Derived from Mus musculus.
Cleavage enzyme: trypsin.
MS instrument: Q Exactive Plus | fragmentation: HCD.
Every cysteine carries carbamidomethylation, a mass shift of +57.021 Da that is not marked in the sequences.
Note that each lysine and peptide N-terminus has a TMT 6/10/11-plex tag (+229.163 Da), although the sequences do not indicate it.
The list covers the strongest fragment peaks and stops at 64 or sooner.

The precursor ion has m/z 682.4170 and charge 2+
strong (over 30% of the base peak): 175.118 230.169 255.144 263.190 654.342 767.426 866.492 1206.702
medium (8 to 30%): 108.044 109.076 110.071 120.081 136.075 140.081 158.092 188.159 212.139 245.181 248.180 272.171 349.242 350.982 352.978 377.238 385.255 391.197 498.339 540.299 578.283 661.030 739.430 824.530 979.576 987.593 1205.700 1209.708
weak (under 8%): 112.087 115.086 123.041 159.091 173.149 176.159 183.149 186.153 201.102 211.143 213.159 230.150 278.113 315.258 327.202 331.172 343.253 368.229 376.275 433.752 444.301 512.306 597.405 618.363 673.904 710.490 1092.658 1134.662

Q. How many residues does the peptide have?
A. Length: 9 residues.

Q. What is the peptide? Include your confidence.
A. FYNLVLLPR
Probability correct: 99%
Other candidates: none in contention

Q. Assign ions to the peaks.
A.
ion	m/z
whole tag	230.169
b5	866.492
y2-NH3	255.144
b4	767.426
b3	654.342
y1	175.118
y2	272.171
b1	377.238
b6	979.576
immonium F	120.081
a1	349.242
y8	987.593
y1-NH3	158.092
b2	540.299
immonium Y	136.075
y7	824.530
a4	739.430
y3	385.255
int. YNL	391.197
y4	498.339
y3-NH3	368.229
int. YN	278.113
int. LP-CO	183.149
y6	710.490
immonium R-NH3	112.087
b7	1092.658
a2	512.306
parent-NH3^2+	673.904
int. LV	213.159
int. NLV	327.202
int. LP	211.143
y5	597.405

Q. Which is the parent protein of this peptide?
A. Bystin (Bysl, O54825), residues 248 to 256.

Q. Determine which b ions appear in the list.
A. b1, b2, b3, b4, b5, b6 and b7.

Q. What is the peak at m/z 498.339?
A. The m/z 498.339 peak is y4, meaning the last 4 residues (LLPR), charge 1+.